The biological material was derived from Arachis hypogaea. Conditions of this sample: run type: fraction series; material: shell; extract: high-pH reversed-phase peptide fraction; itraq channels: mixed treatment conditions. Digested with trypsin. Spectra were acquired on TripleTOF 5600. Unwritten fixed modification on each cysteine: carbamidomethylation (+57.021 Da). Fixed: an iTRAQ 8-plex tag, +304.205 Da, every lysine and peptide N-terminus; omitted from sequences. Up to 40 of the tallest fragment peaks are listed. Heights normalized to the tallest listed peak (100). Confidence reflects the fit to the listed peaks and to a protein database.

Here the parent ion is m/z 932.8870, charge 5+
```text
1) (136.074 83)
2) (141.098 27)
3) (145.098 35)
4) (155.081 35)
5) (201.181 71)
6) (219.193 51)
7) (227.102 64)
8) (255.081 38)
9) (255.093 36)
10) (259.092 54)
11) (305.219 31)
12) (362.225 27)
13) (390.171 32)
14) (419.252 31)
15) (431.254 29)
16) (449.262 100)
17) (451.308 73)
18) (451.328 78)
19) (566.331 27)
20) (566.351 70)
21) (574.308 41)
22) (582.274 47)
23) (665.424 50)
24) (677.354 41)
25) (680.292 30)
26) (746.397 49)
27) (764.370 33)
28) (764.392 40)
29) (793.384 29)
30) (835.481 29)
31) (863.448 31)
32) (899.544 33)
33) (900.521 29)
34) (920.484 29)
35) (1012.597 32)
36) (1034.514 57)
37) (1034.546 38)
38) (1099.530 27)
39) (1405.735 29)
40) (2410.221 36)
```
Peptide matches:
#1 GSPMSVGNLEELIDENHAIVSSSVGPEYYVGILSFVDK | 90%
Calculated monoisotopic mass: 4659.3879 Da | Explained intensity: 36% | Bonds covered: 11 of 37 | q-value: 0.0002
Fragment assignments: y2 (566.35), y3 (665.42), y6 (1012.60), b2 (449.26), b4 (677.35), b5 (764.39), b6 (863.45), b7 (920.48), b8 (1034.51), b18^2 (1099.53), b20 (2410.22), b2-18 (431.25), immonium Y (136.07)